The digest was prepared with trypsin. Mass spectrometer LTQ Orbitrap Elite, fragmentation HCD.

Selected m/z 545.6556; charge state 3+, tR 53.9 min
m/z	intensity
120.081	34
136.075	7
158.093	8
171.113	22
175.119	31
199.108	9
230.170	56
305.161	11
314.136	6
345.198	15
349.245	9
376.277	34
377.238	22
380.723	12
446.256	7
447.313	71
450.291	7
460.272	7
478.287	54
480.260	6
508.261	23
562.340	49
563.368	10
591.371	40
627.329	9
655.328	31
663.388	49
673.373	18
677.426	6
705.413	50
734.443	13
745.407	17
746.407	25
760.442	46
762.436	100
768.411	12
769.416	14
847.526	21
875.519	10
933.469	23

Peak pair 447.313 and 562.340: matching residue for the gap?
The interval measures 115.027 and matches aspartate (D), residue mass 115.027.

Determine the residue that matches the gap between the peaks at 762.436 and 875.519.
Here the gap is 113.083, a match for leucine or isoleucine (L/I) with its residue mass of 113.084.

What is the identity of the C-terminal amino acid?
Lysine (K).

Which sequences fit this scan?
[TMT6plex]-FTINGLPTDAK[TMT6plex], probability 99%

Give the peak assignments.
  762.436 b5
  447.313 y2
  230.170 whole tag
  478.287 b2
  705.413 b4
  562.340 y3
  663.388 y4
  760.442 y5
  591.371 b3
  376.277 y1
  120.081 immonium F
  171.113 internal GL
  377.238 b1
  847.526 a6
  745.407 b5-NH3
  734.443 a5
  380.723 y5^2
  875.519 b6
  349.245 a1
  199.108 internal PT
  450.291 a2
  460.272 b2-H2O
  314.136 internal PTD

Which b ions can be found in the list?
b1, b2, b3, b4, b5 and b6.

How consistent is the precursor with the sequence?
Taking 545.6554 as the calculated m/z, the error equals +0.3 ppm.